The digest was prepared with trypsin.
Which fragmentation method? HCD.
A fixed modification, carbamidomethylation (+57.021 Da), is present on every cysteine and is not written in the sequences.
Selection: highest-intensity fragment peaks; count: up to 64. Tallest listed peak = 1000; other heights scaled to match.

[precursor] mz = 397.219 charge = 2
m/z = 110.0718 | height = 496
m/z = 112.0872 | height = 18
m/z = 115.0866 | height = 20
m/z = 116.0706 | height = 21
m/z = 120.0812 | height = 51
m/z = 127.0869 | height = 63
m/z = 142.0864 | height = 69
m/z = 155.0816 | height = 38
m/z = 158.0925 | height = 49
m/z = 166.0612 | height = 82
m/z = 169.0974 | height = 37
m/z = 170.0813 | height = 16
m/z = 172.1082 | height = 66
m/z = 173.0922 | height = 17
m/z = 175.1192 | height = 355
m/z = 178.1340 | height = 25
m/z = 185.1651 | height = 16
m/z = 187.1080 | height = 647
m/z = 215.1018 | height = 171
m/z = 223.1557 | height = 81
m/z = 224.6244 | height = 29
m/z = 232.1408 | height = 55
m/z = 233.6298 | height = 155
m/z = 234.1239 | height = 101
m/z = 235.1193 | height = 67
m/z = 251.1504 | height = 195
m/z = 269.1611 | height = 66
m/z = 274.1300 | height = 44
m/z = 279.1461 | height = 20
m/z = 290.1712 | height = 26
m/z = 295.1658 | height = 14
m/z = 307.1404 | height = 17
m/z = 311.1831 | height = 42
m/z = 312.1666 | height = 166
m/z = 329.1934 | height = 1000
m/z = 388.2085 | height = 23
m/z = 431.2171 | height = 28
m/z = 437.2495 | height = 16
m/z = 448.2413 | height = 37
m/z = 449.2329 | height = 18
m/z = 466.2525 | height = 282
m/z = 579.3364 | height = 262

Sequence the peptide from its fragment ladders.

At charge 2+, a precursor m/z of 397.219 gives a neutral mass of 792.423 Da.

y ions, from the C-terminus, starting at water plus a proton (19.018):
y1 175.1192: +156.1014 = R
y2 232.1408: +57.0216 = G
y3 329.1934: +97.0526 = P
y4 466.2525: +137.0591 = H
y5 579.3364: +113.0839 = L/I
Delta mass, final y ion to intact peptide (MH+): 214.09 = a gap that could be D + V

That gives [gap 214.09]LHPGR; these steps do not settle the rest. Each L may be isoleucine.

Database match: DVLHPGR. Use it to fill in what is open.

214.09 = DV (calculated 214.095)
The whole peptide comes to 792.424 Da, against 792.423 measured.

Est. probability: 98%
Fragment ions: immonium H at 110.0718 | immonium R-NH3 at 112.0872 | internal PG-CO at 127.0869 | internal PG at 155.0816 | y(1)-NH3 at 158.0925 | y(1) at 175.1192 | a(2) at 187.1080 | b(2) at 215.1018 | internal LH-CO at 223.1557 | y(2) at 232.1408 | y(4)++ at 233.6298 | internal HP at 235.1193 | internal LH at 251.1504 | y(5)++ at 290.1712 | y(3)-H2O at 311.1831 | y(3)-NH3 at 312.1666 | y(3) at 329.1934 | y(4)-H2O at 448.2413 | y(4) at 466.2525 | y(5) at 579.3364